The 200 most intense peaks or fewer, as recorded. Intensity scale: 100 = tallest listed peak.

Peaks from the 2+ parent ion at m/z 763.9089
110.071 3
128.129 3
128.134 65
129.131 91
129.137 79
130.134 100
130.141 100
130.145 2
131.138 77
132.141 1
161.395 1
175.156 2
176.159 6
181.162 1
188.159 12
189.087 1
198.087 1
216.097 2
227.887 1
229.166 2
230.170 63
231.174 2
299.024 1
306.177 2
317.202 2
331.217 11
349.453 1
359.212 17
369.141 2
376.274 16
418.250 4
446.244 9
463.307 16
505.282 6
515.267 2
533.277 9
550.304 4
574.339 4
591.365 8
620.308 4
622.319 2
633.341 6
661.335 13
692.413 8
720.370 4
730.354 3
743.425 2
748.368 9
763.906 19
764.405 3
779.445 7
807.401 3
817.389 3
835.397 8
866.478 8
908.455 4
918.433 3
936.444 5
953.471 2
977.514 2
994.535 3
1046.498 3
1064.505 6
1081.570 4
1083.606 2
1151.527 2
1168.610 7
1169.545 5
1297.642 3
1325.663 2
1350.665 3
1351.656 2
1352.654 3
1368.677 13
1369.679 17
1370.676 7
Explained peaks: 128.129 = reporter, 128.134 = reporter, 129.131 = reporter, 129.137 = reporter, 130.134 = reporter, 130.141 = reporter, 130.145 = reporter, 131.138 = reporter, 132.141 = reporter 13C, 189.087 = internal ST, 198.087 = internal SQ-18, 216.097 = internal SQ, 230.170 = intact tag, 231.174 = intact tag 13C, 331.217 = a1, 359.212 = b1, 376.274 = y1, 418.250 = a2, 446.244 = b2, 463.307 = y2, 505.282 = a3, 515.267 = b3-18, 533.277 = b3, 574.339 = y3-17, 591.365 = y3, 633.341 = a4, 661.335 = b4, 692.413 = y4, 720.370 = a5, 730.354 = b5-18, 748.368 = b5, 763.906 = precursor(2+), 764.405 = precursor(2+) 13C, 779.445 = y5, 807.401 = a6, 817.389 = b6-18, 835.397 = b6, 866.478 = y6, 908.455 = a7, 918.433 = b7-18, 936.444 = b7, 977.514 = y7-17, 994.535 = y7, 1046.498 = b8-18, 1064.505 = b8, 1081.570 = y8, 1151.527 = b9
Possible sequences:
#1 (+229.16)-ESSQSSTQSK(+229.16), 0.99
Modifications: a TMT 6/10/11-plex tag on the N-terminus and a TMT 6/10/11-plex tag on K10 | Precursor mass error: +2.8 ppm | Measured neutral mass: 1525.803 Da | Stretches of unproven order: none

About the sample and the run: The biological source of the sample is Homo sapiens. Recorded for this sample: strain: KKU-100; material: biliary tract cancer cells; extract: whole proteome. The sample was digested using trypsin. Acquired on Q Exactive.